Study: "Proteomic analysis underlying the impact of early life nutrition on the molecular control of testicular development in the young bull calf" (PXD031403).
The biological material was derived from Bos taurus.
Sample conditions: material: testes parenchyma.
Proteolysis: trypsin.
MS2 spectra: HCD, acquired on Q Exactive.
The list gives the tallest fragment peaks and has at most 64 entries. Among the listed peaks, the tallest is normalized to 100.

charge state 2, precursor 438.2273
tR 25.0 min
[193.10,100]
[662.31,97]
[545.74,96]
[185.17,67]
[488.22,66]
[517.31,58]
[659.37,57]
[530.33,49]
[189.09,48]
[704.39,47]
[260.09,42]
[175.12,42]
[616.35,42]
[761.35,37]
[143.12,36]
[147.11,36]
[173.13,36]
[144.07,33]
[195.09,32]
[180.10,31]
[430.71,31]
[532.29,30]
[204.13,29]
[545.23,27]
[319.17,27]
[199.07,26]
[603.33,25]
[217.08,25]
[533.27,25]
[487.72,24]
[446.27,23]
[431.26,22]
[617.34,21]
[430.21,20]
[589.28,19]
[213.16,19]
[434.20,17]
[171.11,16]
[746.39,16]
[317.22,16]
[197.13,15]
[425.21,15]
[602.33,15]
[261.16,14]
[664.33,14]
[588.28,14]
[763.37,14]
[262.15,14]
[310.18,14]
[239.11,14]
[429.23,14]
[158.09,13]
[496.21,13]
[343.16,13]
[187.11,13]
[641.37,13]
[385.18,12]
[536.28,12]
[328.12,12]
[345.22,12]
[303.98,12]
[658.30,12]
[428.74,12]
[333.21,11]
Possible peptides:
#1 DTEVNIGK	0.99
Molecular formula: C36H62N10O15
Matched intensity: 19%
Protein match: Crystallin beta-gamma domain containing 3 (CRYBG3, G3MZ11)
Protein positions: 1505-1512
Protein's organism: Bos taurus
Order not fixed by the main ion series: D1-T2
Annotation: y1 at 147.11 | y2-NH3 at 187.11 | a2 at 189.09 | b2-H2O at 199.07 | y2 at 204.13 | b2 at 217.08 | y3 at 317.22 | b3-H2O at 328.12 | y4 at 431.26 | y5 at 530.33 | y6-H2O at 641.37 | y6 at 659.37